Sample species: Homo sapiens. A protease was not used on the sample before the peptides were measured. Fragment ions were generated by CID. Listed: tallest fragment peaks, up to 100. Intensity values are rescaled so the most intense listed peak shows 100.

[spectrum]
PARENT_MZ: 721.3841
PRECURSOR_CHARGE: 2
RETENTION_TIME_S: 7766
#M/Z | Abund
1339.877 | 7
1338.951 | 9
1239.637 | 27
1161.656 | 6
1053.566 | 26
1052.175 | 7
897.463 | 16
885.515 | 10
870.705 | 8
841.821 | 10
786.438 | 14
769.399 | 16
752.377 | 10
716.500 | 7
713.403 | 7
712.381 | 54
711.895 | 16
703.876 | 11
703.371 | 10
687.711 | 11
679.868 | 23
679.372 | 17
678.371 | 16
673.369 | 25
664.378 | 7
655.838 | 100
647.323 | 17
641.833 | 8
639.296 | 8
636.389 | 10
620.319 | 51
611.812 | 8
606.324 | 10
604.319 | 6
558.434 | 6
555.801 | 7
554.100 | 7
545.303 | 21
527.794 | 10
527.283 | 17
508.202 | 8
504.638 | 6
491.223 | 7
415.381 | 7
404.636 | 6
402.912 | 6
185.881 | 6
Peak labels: 545.30 [y5], 673.37 [y6 +Q], 786.44 [y7 +L], 885.52 [y8 +V], 769.40 [b7], 897.46 [b8 +Q], 1053.57 [b9 +R], 527.28 [b9++], 555.80 [b10++ +G], 1239.64 [b11 +E], 620.32 [b11++], 655.84 [b12++ +A], 639.30 [b6-NH3], 752.38 [b7-NH3], 611.81 [b11-NH3++], 647.32 [b12-NH3++], 712.38 [precursor-H2O++]
Candidate: ANIEEVLQRGEAL
Estimated confidence: 99%
Modified residues: none; Elemental formula: C61H104N18O22; Monoisotopic mass: 1440.7573 Da; Error: -2.5 ppm; Backbone bonds with an ion: 8 of 12; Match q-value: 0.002; Source protein: Vesicle-trafficking protein SEC22b (SEC22B, O75396); Organism: Homo sapiens; Observed mass: 1440.754 Da; Residues the ladder does not order: A1-E5